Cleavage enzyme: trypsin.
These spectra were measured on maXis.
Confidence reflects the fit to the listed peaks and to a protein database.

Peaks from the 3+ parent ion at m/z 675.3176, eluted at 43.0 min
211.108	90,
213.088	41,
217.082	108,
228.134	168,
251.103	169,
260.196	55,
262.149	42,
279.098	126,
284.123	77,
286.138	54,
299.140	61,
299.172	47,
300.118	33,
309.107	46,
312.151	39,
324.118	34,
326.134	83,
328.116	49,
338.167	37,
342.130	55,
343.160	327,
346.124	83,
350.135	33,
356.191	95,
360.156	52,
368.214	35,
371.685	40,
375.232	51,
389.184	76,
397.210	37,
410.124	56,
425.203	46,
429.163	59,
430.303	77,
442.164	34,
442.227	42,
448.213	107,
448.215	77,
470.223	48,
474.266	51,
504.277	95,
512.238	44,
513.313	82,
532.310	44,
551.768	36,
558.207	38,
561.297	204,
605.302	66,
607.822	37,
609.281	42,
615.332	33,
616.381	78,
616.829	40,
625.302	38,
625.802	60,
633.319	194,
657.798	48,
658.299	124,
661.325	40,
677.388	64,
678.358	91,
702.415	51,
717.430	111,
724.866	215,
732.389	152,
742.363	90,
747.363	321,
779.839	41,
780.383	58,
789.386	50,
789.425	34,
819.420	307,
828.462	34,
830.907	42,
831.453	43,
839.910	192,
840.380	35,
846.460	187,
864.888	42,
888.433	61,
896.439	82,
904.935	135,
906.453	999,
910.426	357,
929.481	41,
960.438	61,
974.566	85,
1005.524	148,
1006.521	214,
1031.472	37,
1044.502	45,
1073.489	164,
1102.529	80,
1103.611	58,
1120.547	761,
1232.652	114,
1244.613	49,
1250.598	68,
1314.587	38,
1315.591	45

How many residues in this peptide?
Residue count: 17.

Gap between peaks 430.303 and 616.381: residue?
Between the peaks lies a gap of 186.078, matching tryptophan (W), for which the residue mass is 186.079.

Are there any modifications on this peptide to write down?
Modifications to report: none.

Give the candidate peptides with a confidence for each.
SEETESEEEKETWGLLK
ID confidence: 99%

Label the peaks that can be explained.
b2+ (217.082); y2+ (260.196); b3-H2O+ (328.116); b3+ (346.124); b4-H2O+ (429.163); y4+ (430.303); b5-H2O+ (558.207); y10-H2O++ (607.822); y5+ (616.381); y10++ (616.829); y6+ (717.430); y12++ (724.866); y13-H2O++ (780.383); y13++ (789.386); y7-H2O+ (828.462); y14-H2O++ (830.907); y14++ (839.910); y16-NH3++ (960.438); y8+ (974.566); y9+ (1103.611); y10+ (1232.652)
Probable second peptide in the scan: NLDVSSVEEISR/2 at m/z 674.34, with b2+ (228.134); y2+ (262.149); b3+ (343.160); y3+ (375.232); b4+ (442.227); y4+ (504.277); y5+ (633.319); y6+ (732.389); y7+ (819.420); y8+ (906.453); y9+ (1005.524); y10+ (1120.547)